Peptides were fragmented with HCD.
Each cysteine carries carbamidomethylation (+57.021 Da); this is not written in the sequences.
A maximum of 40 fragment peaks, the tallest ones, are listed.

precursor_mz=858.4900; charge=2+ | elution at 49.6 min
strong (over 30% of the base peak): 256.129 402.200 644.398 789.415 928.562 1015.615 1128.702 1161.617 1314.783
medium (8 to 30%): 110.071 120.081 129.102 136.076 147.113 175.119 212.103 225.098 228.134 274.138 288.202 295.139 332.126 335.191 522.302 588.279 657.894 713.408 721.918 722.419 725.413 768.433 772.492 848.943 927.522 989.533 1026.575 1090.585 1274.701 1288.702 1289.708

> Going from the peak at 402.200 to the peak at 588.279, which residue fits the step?
The interval measures 186.079 and matches tryptophan (W), residue mass 186.079.

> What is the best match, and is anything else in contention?
SSVQWLSGVKPVLSTK
Probability: 99%

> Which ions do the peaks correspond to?
y10 (1015.615) | y6 (644.398) | y11 (1128.702) | y12 (1314.783) | b3-18 (256.129) | b4 (402.200) | int. VQ (228.134) | y1 (147.113) | y3 (335.191) | y1-18 (129.102) | b5 (588.279) | y7 (772.492) | y12(2+) (657.894) | y13(2+)+i (722.419) | y13(2+) (721.918) | y13-17(2+) (713.408) | b3 (274.138)